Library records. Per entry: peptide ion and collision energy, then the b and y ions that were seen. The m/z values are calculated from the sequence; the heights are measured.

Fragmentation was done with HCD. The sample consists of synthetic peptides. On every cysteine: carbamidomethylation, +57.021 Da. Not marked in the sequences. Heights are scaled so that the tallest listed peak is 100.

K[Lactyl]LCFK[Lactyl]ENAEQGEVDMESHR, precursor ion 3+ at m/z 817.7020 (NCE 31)
> mz:175.119; rel:100; annotation:y(1)
> mz:1059.452; rel:70; annotation:y(9)
> mz:659.293; rel:51; annotation:y(5)
> mz:621.307; rel:51; annotation:b(4)
> mz:314.207; rel:50; annotation:b(2)
> mz:774.320; rel:40; annotation:y(6)
> mz:399.210; rel:37; annotation:y(3)
> mz:873.388; rel:31; annotation:y(7)
> mz:1187.511; rel:22; annotation:y(10)
> mz:474.238; rel:15; annotation:b(3)
> mz:915.900; rel:13; annotation:y(15)(2+)
> mz:1002.431; rel:13; annotation:y(8)
> mz:594.259; rel:11; annotation:y(10)(2+)
> mz:725.338; rel:10; annotation:b(11)(2+)
> mz:696.827; rel:8; annotation:b(10)(2+)
> mz:200.109; rel:7; annotation:y(3)(2+)
> mz:1387.591; rel:6; annotation:y(12)
> mz:528.253; rel:6; annotation:y(4)
> mz:475.736; rel:4; annotation:b(6)(2+)
> mz:1138.994; rel:3; annotation:b(18)(2+)
> mz:532.758; rel:2; annotation:b(7)(2+)
> mz:437.198; rel:2; annotation:y(7)(2+)
> mz:1630.676; rel:2; annotation:y(14)

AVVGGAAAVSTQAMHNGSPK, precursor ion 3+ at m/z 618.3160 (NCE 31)
> mz:171.113; rel:100; annotation:b(2)
> mz:1157.537; rel:38; annotation:y(11)
> mz:244.166; rel:25; annotation:y(2)
> mz:792.383; rel:23; annotation:y(17)(2+)
> mz:1256.605; rel:17; annotation:y(12)
> mz:841.398; rel:17; annotation:y(8)
> mz:664.325; rel:15; annotation:y(13)(2+)
> mz:502.262; rel:15; annotation:y(5)
> mz:639.321; rel:14; annotation:y(6)
> mz:579.272; rel:13; annotation:y(11)(2+)
> mz:1070.505; rel:11; annotation:y(10)
> mz:841.918; rel:11; annotation:y(18)(2+)
> mz:770.361; rel:11; annotation:y(7)
> mz:147.113; rel:11; annotation:y(1)
> mz:628.806; rel:10; annotation:y(12)(2+)
> mz:699.843; rel:10; annotation:y(14)(2+)
> mz:270.181; rel:10; annotation:b(3)
> mz:763.873; rel:9; annotation:y(16)(2+)
> mz:388.219; rel:7; annotation:y(4)
> mz:969.457; rel:7; annotation:y(9)
> mz:526.298; rel:6; annotation:b(7)
> mz:327.203; rel:5; annotation:b(4)
> mz:1327.642; rel:5; annotation:y(13)
> mz:485.232; rel:4; annotation:y(9)(2+)
> mz:331.198; rel:3; annotation:y(3)
> mz:384.224; rel:3; annotation:b(5)
> mz:455.261; rel:3; annotation:b(6)
> mz:535.756; rel:3; annotation:y(10)(2+)
> mz:735.362; rel:2; annotation:y(15)(2+)
> mz:1398.679; rel:1; annotation:y(14)
> mz:805.391; rel:1; annotation:b(18)(2+)
> mz:891.452; rel:1; annotation:y(19)(2+)
> mz:696.404; rel:1; annotation:b(9)

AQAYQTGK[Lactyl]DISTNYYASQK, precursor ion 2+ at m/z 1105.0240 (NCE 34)
> mz:271.140; rel:100; annotation:b(3)
> mz:200.103; rel:91; annotation:b(2)
> mz:362.203; rel:47; annotation:y(3)
> mz:596.304; rel:37; annotation:y(5)
> mz:433.241; rel:35; annotation:y(4)
> mz:1061.490; rel:32; annotation:y(9)
> mz:974.458; rel:26; annotation:y(8)
> mz:136.074; rel:23; annotation:immonium Y
> mz:873.410; rel:18; annotation:y(7)
> mz:147.113; rel:18; annotation:y(1)
> mz:1289.601; rel:18; annotation:y(11)
> mz:759.367; rel:17; annotation:y(6)
> mz:1546.738; rel:16; annotation:y(13)
> mz:275.171; rel:14; annotation:y(2)
> mz:1647.786; rel:13; annotation:y(14)
> mz:1174.574; rel:9; annotation:y(10)

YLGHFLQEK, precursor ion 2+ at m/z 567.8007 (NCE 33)
> mz:858.447; rel:100; annotation:y(7)
> mz:664.366; rel:69; annotation:y(5)
> mz:429.727; rel:51; annotation:y(7)(2+)
> mz:859.446; rel:50; annotation:b(7)
> mz:147.113; rel:47; annotation:y(1)
> mz:401.216; rel:45; annotation:y(6)(2+)
> mz:486.269; rel:38; annotation:y(8)(2+)
> mz:517.298; rel:32; annotation:y(4)
> mz:430.227; rel:23; annotation:b(7)(2+)
> mz:801.425; rel:19; annotation:y(6)
> mz:277.155; rel:18; annotation:b(2)
> mz:471.235; rel:15; annotation:b(4)
> mz:971.531; rel:15; annotation:y(8)
> mz:276.155; rel:14; annotation:y(2)
> mz:731.388; rel:11; annotation:b(6)
> mz:988.489; rel:11; annotation:b(8)
> mz:404.214; rel:9; annotation:y(3)
> mz:618.303; rel:9; annotation:b(5)
> mz:334.176; rel:4; annotation:b(3)

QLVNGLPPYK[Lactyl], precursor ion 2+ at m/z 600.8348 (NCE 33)
> mz:860.451; rel:100; annotation:y(7)
> mz:746.408; rel:59; annotation:y(6)
> mz:576.303; rel:44; annotation:y(4)
> mz:341.218; rel:25; annotation:b(3)
> mz:689.387; rel:14; annotation:y(5)
> mz:512.283; rel:12; annotation:b(5)
> mz:242.150; rel:2; annotation:b(2)
> mz:455.261; rel:1; annotation:b(4)

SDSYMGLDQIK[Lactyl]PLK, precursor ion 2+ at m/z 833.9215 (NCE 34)
> mz:357.250; rel:100; annotation:y(3)
> mz:1083.641; rel:64; annotation:y(9)
> mz:557.366; rel:44; annotation:y(4)
> mz:147.113; rel:34; annotation:y(1)
> mz:290.098; rel:34; annotation:b(3)
> mz:1214.681; rel:27; annotation:y(10)
> mz:913.535; rel:26; annotation:y(7)
> mz:203.066; rel:25; annotation:b(2)
> mz:260.197; rel:14; annotation:y(2)
> mz:798.508; rel:9; annotation:y(6)
> mz:453.162; rel:9; annotation:b(4)
> mz:670.450; rel:7; annotation:y(5)
> mz:790.405; rel:6; annotation:y(13)(2+)
> mz:1026.619; rel:5; annotation:y(8)

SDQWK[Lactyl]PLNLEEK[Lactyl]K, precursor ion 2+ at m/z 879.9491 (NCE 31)
> mz:1042.578; rel:100; annotation:y(8)
> mz:331.125; rel:51; annotation:b(3)
> mz:517.204; rel:47; annotation:b(4)
> mz:717.320; rel:14; annotation:b(5)
> mz:476.271; rel:12; annotation:y(3)
> mz:347.229; rel:11; annotation:y(2)
> mz:945.525; rel:10; annotation:y(7)
> mz:1242.694; rel:9; annotation:y(9)
> mz:203.066; rel:7; annotation:b(2)
> mz:832.441; rel:7; annotation:y(6)
> mz:147.113; rel:6; annotation:y(1)
> mz:718.398; rel:6; annotation:y(5)
> mz:605.314; rel:6; annotation:y(4)
> mz:407.690; rel:3; annotation:b(6)(2+)
> mz:577.796; rel:3; annotation:b(9)(2+)
> mz:521.793; rel:2; annotation:y(8)(2+)
> mz:714.890; rel:1; annotation:y(10)(2+)
> mz:1428.773; rel:1; annotation:y(10)
> mz:1041.500; rel:1; annotation:b(8)

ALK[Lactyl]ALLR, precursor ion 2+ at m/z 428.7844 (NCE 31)
> mz:672.440; rel:100; annotation:y(5)
> mz:472.324; rel:91; annotation:y(4)
> mz:175.119; rel:63; annotation:y(1)
> mz:336.724; rel:30; annotation:y(5)(2+)
> mz:185.128; rel:28; annotation:b(2)
> mz:385.245; rel:20; annotation:b(3)
> mz:401.287; rel:20; annotation:y(3)
> mz:288.203; rel:17; annotation:y(2)
> mz:393.266; rel:14; annotation:y(6)(2+)
> mz:456.282; rel:4; annotation:b(4)
> mz:785.524; rel:3; annotation:y(6)
> mz:682.450; rel:1; annotation:b(6)
> mz:569.366; rel:1; annotation:b(5)

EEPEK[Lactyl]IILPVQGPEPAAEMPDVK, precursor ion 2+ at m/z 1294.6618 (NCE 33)
> mz:1564.768; rel:100; annotation:y(15)
> mz:957.471; rel:50; annotation:y(9)
> mz:1240.588; rel:49; annotation:y(12)
> mz:458.261; rel:46; annotation:y(4)
> mz:798.388; rel:38; annotation:b(6)
> mz:911.472; rel:25; annotation:b(7)
> mz:685.304; rel:24; annotation:b(5)
> mz:1024.556; rel:20; annotation:b(8)
> mz:589.301; rel:20; annotation:y(5)
> mz:147.113; rel:18; annotation:y(1)

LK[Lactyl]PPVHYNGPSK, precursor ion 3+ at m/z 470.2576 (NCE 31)
> mz:548.283; rel:100; annotation:y(10)(2+)
> mz:499.756; rel:22; annotation:y(9)(2+)
> mz:314.207; rel:20; annotation:b(2)
> mz:147.113; rel:17; annotation:y(1)
> mz:998.505; rel:12; annotation:y(9)
> mz:665.325; rel:8; annotation:y(6)
> mz:648.341; rel:7; annotation:y(11)(2+)
> mz:401.696; rel:6; annotation:y(7)(2+)
> mz:802.384; rel:6; annotation:y(7)
> mz:388.219; rel:4; annotation:y(4)
> mz:502.262; rel:4; annotation:y(5)
> mz:901.453; rel:3; annotation:y(8)
> mz:451.230; rel:2; annotation:y(8)(2+)
> mz:331.198; rel:2; annotation:y(3)
> mz:234.145; rel:1; annotation:y(2)
> mz:372.724; rel:1; annotation:b(6)(2+)
> mz:607.381; rel:1; annotation:b(5)
> mz:508.313; rel:1; annotation:b(4)
> mz:1095.558; rel:1; annotation:y(10)
> mz:744.440; rel:1; annotation:b(6)
> mz:454.255; rel:1; annotation:b(7)(2+)

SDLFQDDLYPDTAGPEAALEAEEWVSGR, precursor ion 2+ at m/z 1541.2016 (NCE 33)
> mz:1984.925; rel:100; annotation:y(19)
> mz:316.150; rel:60; annotation:b(3)
> mz:319.172; rel:60; annotation:y(3)
> mz:933.442; rel:56; annotation:y(8)
> mz:1600.760; rel:53; annotation:y(15)
> mz:604.320; rel:49; annotation:y(5)
> mz:733.363; rel:41; annotation:y(6)
> mz:1543.739; rel:35; annotation:y(14)
> mz:175.119; rel:31; annotation:y(1)
> mz:1062.485; rel:31; annotation:y(9)
> mz:1175.569; rel:30; annotation:y(10)
> mz:1772.845; rel:30; annotation:y(17)
> mz:934.415; rel:29; annotation:b(8)
> mz:463.219; rel:26; annotation:b(4)
> mz:232.140; rel:24; annotation:y(2)
> mz:1317.643; rel:24; annotation:y(12)
> mz:418.241; rel:23; annotation:y(4)
> mz:1246.606; rel:21; annotation:y(11)
> mz:1671.797; rel:20; annotation:y(16)
> mz:862.405; rel:18; annotation:y(7)
> mz:821.331; rel:18; annotation:b(7)
> mz:591.277; rel:16; annotation:b(5)
> mz:706.304; rel:15; annotation:b(6)
> mz:1097.479; rel:9; annotation:b(9)
> mz:203.066; rel:9; annotation:b(2)

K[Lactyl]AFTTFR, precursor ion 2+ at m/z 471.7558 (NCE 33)
> mz:671.351; rel:100; annotation:y(5)
> mz:742.388; rel:63; annotation:y(6)
> mz:524.283; rel:29; annotation:y(4)
> mz:175.119; rel:23; annotation:y(1)
> mz:272.160; rel:15; annotation:b(2)
> mz:423.235; rel:10; annotation:y(3)
> mz:419.229; rel:10; annotation:b(3)
> mz:322.187; rel:5; annotation:y(2)

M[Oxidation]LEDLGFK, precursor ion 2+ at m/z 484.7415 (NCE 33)
> mz:147.113; rel:100; annotation:y(1)
> mz:708.356; rel:64; annotation:y(6)
> mz:464.287; rel:50; annotation:y(4)
> mz:351.203; rel:43; annotation:y(3)
> mz:294.181; rel:30; annotation:y(2)
> mz:579.314; rel:28; annotation:y(5)
> mz:821.440; rel:26; annotation:y(7)
> mz:261.127; rel:10; annotation:b(2)
> mz:390.169; rel:5; annotation:b(3)

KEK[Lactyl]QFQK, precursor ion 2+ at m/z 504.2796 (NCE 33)
> mz:750.414; rel:100; annotation:y(5)
> mz:258.145; rel:77; annotation:b(2)
> mz:422.240; rel:65; annotation:y(3)
> mz:861.446; rel:44; annotation:b(6)
> mz:147.113; rel:40; annotation:y(1)
> mz:275.171; rel:32; annotation:y(2)
> mz:550.298; rel:27; annotation:y(4)
> mz:733.388; rel:8; annotation:b(5)
> mz:375.711; rel:3; annotation:y(5)(2+)
> mz:367.198; rel:3; annotation:b(5)(2+)